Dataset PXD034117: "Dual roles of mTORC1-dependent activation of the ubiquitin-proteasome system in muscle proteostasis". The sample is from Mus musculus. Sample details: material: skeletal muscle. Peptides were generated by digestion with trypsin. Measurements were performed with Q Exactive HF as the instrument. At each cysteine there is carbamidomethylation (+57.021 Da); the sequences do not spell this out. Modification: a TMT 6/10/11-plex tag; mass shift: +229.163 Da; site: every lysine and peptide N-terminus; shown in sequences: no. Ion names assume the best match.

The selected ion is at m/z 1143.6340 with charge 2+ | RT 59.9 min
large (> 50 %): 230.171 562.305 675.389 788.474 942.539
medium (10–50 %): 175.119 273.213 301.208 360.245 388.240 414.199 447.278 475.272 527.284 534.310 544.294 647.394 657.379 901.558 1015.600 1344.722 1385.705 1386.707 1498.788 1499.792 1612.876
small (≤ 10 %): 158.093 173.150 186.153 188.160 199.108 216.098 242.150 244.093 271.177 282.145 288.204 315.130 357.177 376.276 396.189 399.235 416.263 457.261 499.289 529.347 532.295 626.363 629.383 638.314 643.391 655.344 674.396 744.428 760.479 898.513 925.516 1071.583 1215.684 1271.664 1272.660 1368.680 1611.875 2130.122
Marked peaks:
y1+ +R	175.119
y2+ +I	288.204
y3+ +Q	416.263
y4+ +I	529.347
y5+ +N	643.391
y8+ +PTT	942.539
y9+ +E	1071.583
y11+ +EA	1271.664
y12+ +N	1385.705
y13+ +I	1498.788
y14+ +L	1611.875
b1+ +A	301.208
b2+ +S	388.240
b3+ +S	475.272
b4+ +S	562.305
b5+ +I	675.389
b6+ +L	788.474
b7+ +I	901.558
b8+ +N	1015.600
b10+ +EA	1215.684
b11+ +E	1344.722
y1-NH3+	158.093
y2-NH3+	271.177
y3-NH3+	399.235
y5-NH3+	626.363
y8-NH3+	925.516
y12-NH3+	1368.680
b3-H2O+	457.261
b4-H2O+	544.294
b5-H2O+	657.379
a1+	273.213
a2+	360.245
a3+	447.278
a4+	534.310
a5+	647.394
a6+	760.479
int. PT	199.108
int. TN	216.098
int. IQ	242.150
int. NE	244.093
int. NEA	315.130
int. INE	357.177
int. PTTN	414.199
int. PTTNI	527.284
int. PTTNIQ	655.344
tag ion	230.171
y11+ isotope	1272.660
y12+ isotope	1386.707
y13+ isotope	1499.792
y14+ isotope	1612.876
Leading candidate: ASSSILINEAEPTTNIQIR
ID confidence: very strong
Mods: only the fixed ones; Chemical formula: C95[13C]4H169N26[15N]O34; Cleavages seen: 15 of 18; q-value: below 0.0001; Organism: Mus musculus; Observed mass: 2285.253 Da